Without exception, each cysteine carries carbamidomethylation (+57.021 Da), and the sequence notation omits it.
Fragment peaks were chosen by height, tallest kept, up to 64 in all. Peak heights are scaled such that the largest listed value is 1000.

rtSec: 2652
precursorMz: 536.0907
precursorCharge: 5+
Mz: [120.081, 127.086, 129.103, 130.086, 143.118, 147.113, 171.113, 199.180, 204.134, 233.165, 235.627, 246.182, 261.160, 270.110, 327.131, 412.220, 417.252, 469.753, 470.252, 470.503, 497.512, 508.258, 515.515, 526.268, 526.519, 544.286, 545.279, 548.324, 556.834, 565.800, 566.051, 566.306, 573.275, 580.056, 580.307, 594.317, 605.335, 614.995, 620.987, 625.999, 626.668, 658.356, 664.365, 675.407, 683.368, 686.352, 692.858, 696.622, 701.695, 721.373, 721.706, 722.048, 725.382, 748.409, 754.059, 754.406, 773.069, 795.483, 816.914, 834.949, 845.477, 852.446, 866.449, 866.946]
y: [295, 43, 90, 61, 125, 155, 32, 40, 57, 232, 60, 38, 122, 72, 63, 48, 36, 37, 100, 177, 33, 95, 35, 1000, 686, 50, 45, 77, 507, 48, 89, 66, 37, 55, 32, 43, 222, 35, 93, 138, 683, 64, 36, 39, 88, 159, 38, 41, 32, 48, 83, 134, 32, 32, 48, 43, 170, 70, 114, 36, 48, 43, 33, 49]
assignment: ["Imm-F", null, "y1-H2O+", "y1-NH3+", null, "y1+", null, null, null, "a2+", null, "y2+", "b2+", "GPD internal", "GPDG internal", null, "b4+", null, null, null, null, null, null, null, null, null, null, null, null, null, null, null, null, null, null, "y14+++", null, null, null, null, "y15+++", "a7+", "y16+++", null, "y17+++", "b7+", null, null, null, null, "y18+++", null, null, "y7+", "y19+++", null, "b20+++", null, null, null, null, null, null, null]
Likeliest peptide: FLVGPDGIPIM(ox)RWHHRTTVSNVK
Conf.: 99%
Molecular formula: C121H190N36O31S; Precursor error: +2.0 ppm; Protein's organism: Homo sapiens; Observed mass: 2675.417 Da

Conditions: Organism of origin: Homo sapiens. Proteins were subjected to digestion with trypsin. Fragmentation by HCD.